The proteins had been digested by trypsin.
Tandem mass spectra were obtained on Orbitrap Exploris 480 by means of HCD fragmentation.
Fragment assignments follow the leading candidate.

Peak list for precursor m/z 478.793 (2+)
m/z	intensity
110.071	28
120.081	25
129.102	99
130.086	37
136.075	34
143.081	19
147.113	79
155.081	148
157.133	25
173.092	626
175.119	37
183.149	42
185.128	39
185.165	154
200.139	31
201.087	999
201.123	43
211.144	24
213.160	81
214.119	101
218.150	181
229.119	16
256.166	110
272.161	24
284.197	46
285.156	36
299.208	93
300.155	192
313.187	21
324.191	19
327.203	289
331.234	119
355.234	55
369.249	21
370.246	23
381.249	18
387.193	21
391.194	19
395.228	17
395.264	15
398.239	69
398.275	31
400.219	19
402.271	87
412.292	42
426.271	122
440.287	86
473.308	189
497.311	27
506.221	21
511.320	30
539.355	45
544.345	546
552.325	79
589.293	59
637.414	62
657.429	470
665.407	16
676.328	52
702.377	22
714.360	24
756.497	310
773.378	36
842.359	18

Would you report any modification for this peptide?
No.

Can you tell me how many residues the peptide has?
10 amino acid residues.

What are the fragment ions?
y1-H2O	129.102
y1-NH3	130.086
AA internal	143.081
y1	147.113
LA-CO internal	157.133
a2	173.092
LA internal	185.128
VL-CO internal	185.165
y2-H2O	200.139
b2	201.087
y2-NH3	201.123
VL internal	213.160
AAA internal	214.119
y2	218.150
EV internal	229.119
LAA internal	256.166
a3	272.161
VLA internal	284.197
b3	300.155
LAAA internal	327.203
y3	331.234
VLAA internal	355.234
b4-H2O	395.228
y4	402.271
y5	473.308
y6	544.345
y7	657.429
y8	756.497

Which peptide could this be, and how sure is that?
AEVLAAAIAK
Reliability: 0.99

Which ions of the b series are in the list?
b2 and b3.

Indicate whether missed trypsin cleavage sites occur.
None were missed.

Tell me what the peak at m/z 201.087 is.
The peak at m/z 201.087 comes from b2, that is, the first 2 residues (AE), charge 1+.

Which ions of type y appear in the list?
y1, y2, y3, y4, y5, y6, y7 and y8.